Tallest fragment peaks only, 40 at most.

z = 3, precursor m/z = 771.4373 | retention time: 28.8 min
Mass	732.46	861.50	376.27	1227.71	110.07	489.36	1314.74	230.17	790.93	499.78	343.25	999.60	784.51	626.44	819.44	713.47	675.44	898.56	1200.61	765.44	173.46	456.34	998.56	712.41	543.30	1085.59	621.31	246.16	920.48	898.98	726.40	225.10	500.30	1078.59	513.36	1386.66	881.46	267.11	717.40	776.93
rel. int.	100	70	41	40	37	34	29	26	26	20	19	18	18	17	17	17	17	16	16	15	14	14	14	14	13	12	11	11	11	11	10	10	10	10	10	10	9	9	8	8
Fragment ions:
m/z 376.27: y_1 +K(tmt)
m/z 489.36: y_2 +I
m/z 675.44: y_3 +W
m/z 732.46: y_4 +G
m/z 861.50: y_5 +E
m/z 998.56: y_6 +H
m/z 499.78: y_6^2
m/z 1085.59: y_7 +S
m/z 543.30: y_7^2
m/z 1200.61: y_8 +D
m/z 343.25: b_1 +(tmt)-L
m/z 456.34: b_2 +I
m/z 513.36: b_3 +G
m/z 626.44: b_4 +L
m/z 713.47: b_5 +S
m/z 784.51: b_6 +A
m/z 898.56: b_7 +N
m/z 999.60: b_8 +T
m/z 1227.71: b_10 +LD
m/z 1314.74: b_11 +S
m/z 726.40: b_12^2 +H
m/z 790.93: b_13^2 +E
m/z 819.44: b_14^2 +G
m/z 920.48: y_15-NH3^2
m/z 717.40: b_12-H2O^2
m/z 765.44: prec-H2O^3
m/z 225.10: int(SH)
m/z 267.11: int(HE)
m/z 110.07: Imm-H
m/z 230.17: intact tag
Proposed peptide: (tmt)-LIGLSANTLDSHEGWIK(tmt)
Match confidence: very high
Also possible: nothing close
Modified residues: a TMT 6/10/11-plex tag on the N-terminus and a TMT 6/10/11-plex tag on K17; Formula: C99[13C]8H172N24[15N]2O30; Calculated monoisotopic mass: 2311.2942 Da; Matched intensity: 87%; Cleavages seen: 16 of 16; Protein: Putative mitochondrial peroxiredoxin prx1 protein (CTHT_0047710, G0SAT5); Location: 73-89; Neutral mass: 2311.290 Da

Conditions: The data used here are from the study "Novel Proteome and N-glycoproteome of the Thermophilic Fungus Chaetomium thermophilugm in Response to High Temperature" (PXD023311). The sample was taken from Thermochaetoides thermophila. Sample conditions: strain: CGMCC 3.17990; material: mycelium; medium: CCM medium; time: 3 days growth; temperature: 30, 50 and 55 °C mixed in one TMT set; fraction: 4. The protease used was trypsin. Fragmentation was carried out by HCD, with Q Exactive Plus as the instrument.